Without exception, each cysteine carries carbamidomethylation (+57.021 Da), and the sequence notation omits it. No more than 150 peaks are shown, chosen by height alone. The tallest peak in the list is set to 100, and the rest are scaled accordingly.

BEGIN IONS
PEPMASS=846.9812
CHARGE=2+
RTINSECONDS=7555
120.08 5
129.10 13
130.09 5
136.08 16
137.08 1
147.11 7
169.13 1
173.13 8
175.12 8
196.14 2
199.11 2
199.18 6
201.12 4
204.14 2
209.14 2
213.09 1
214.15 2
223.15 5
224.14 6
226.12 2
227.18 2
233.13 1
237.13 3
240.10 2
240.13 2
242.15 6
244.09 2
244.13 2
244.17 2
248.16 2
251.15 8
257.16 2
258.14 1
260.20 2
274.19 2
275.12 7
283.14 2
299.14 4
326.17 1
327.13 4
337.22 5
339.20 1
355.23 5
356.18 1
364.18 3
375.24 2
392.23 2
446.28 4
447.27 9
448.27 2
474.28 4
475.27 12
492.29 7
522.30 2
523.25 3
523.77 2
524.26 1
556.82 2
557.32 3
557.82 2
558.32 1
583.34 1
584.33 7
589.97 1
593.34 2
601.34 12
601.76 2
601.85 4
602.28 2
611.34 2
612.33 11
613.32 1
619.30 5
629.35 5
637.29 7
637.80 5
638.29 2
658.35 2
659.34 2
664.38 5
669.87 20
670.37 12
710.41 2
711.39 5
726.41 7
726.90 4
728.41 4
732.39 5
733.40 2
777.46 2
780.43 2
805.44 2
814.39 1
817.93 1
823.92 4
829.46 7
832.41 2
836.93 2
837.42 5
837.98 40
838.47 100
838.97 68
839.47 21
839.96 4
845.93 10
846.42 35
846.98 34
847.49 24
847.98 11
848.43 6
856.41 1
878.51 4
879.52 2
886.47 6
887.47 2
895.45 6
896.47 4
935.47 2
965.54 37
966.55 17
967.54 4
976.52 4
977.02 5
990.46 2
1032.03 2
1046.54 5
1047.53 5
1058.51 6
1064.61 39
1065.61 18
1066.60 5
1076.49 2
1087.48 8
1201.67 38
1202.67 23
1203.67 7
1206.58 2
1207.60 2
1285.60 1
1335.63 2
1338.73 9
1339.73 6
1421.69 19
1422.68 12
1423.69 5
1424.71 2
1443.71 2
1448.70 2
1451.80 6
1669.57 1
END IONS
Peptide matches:
1. QLLHHVSTLAAFTVR, probability 0.99
Mods: none
Chemical formula: C77H125N23O20
Calculated mass: 1691.9471 Da
Precursor mass error: +0.4 ppm
Matched intensity: 63%
Organism: Homo sapiens
Observed mass: 1691.948 Da
Order not fixed by the main ion series: Q1-L2
Interpreted peaks: 120.08 is F immonium, 173.13 is int. TV-CO, 175.12 is y1, 199.18 is int. LL-CO, 201.12 is int. TV, 209.14 is int. HV-CO, 214.15 is a2, 223.15 is int. LH-CO, 224.14 is b2-H2O, 227.18 is int. LL, 237.13 is int. HV, 242.15 is b2, 251.15 is int. LH, 257.16 is y2-NH3, 274.19 is y2, 275.12 is int. HH, 337.22 is b3-H2O, 355.23 is b3, 375.24 is y3, 474.28 is b4-H2O, 475.27 is b4-NH3, 492.29 is b4, 522.30 is y4, 593.34 is y5, 601.34 is y11++, 601.85 is y11++ M+1, 611.34 is b5-H2O, 612.33 is b5-NH3, 629.35 is b5, 664.38 is y6, 669.87 is y12++, 670.37 is y12++ M+1, 710.41 is b6-H2O, 711.39 is b6-NH3, 726.41 is y13++, 728.41 is b6, 777.46 is y7, 837.98 is precursor-H2O++, 838.47 is precursor-NH3++, 838.97 is precursor-NH3++ M+1, 839.47 is precursor-NH3++ M+2, 846.98 is precursor++, 878.51 is y8, 879.52 is y8 M+1, 965.54 is y9, 966.55 is y9 M+1, 1064.61 is y10, 1065.61 is y10 M+1, 1201.67 is y11, 1202.67 is y11 M+1, 1203.67 is y11 M+2, 1338.73 is y12, 1339.73 is y12 M+1, 1451.80 is y13

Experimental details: Taxonomy: Homo sapiens. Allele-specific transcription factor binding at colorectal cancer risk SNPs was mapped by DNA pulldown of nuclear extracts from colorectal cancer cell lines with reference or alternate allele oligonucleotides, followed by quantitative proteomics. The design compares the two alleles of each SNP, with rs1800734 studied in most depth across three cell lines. Sample details: strain: LoVo. Enzyme used for proteolysis: trypsin. The spectra were recorded with HCD fragmentation.